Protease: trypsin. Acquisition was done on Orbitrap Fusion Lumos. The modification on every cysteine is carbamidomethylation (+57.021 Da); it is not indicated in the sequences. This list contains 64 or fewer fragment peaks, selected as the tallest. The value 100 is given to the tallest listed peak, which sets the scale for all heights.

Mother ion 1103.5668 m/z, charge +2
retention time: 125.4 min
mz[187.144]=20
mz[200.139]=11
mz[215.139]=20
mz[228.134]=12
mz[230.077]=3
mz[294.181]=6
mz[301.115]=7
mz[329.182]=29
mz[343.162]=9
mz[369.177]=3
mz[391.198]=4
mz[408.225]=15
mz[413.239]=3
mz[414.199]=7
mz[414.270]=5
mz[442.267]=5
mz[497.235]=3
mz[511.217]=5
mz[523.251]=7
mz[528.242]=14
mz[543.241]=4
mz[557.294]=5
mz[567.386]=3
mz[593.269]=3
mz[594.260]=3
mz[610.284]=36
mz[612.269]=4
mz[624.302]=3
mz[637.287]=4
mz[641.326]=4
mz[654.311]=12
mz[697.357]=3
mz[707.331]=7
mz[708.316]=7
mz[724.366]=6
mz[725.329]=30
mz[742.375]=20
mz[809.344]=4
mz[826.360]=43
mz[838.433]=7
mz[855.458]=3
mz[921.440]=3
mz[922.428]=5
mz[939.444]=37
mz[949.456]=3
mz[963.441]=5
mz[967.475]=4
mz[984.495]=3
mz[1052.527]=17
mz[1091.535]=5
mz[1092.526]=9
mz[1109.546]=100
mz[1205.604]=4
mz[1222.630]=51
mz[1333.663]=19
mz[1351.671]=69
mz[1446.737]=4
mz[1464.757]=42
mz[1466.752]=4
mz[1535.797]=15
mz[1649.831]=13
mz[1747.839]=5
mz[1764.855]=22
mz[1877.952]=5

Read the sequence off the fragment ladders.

Neutral mass 2205.119 Da (precursor m/z 1103.5668, 2+).

y ions in order from the C-terminus, measured from water plus a proton (19.018):
y2 294.181: +275.163 = possibly F + K
y3 408.225: +114.044 = N
y4 523.251: +115.026 = D
y5 610.284: +87.033 = S
y7 826.360: +216.076 = possibly D + T, or E + S
y8 939.444: +113.084 = L/I
y9 1052.527: +113.083 = L/I
y10 1109.546: +57.019 = G
y11 1222.630: +113.084 = L/I
y12 1351.671: +129.041 = E
y13 1464.757: +113.086 = L/I
y14 1535.797: +71.040 = A
y15 1649.831: +114.034 = N
y16 1764.855: +115.024 = D
y17 1877.952: +113.097 = L/I
From the last y ion up to MH+: 328.17 = an unassigned stretch

Starting from a proton (1.007), the b series reads from the N-terminus:
b2 215.139: +214.132 = possibly L/I + T
b3 329.182: +114.043 = N
b4 442.267: +113.085 = L/I
b5 557.294: +115.027 = D
b7 742.375: +185.081 = possibly A + N, or G + Q
b8 855.458: +113.083 = L/I
b9 984.495: +129.037 = E

Together the steps give <gap 214.132>NLDNALELGLL<gap 216.076>SDN<gap 275.163>, with each open stretch written as its mass. L = Leu or Ile.

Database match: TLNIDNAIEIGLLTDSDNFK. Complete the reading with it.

TL weighs 214.132, for the gap of 214.132.
TD weighs 216.075, for the gap of 216.076.
FK weighs 275.163, for the gap of 275.163.
Total: 2205.116 Da calculated, 2205.119 Da from the precursor.

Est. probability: 99%
Fragment matches: a2 at 187.144, int(LN-CO) at 200.139, b2 at 215.139, int(LN) at 228.134, int(DN) at 230.077, y2 at 294.181, int(DNA) at 301.115, b3 at 329.182, int(NID) at 343.162, y3-NH3 at 391.198, y3 at 408.225, int(IEIG) at 413.239, int(IDNA) at 414.199, a4 at 414.270, b4 at 442.267, y4 at 523.251, b5 at 557.294, y5 at 610.284, b6-NH3 at 654.311, b7-H2O at 724.366, b7 at 742.375, y7 at 826.360, b8-NH3 at 838.433, b8 at 855.458, y8-H2O at 921.440, y8 at 939.444, b9-NH3 at 967.475, b9 at 984.495, y9 at 1052.527, y10-H2O at 1091.535, y10-NH3 at 1092.526, y10 at 1109.546, y11-NH3 at 1205.604, y11 at 1222.630, y12-H2O at 1333.663, y12 at 1351.671, y13-H2O at 1446.737, y13 at 1464.757, y14 at 1535.797, y15 at 1649.831, y16-NH3 at 1747.839, y16 at 1764.855, y17 at 1877.952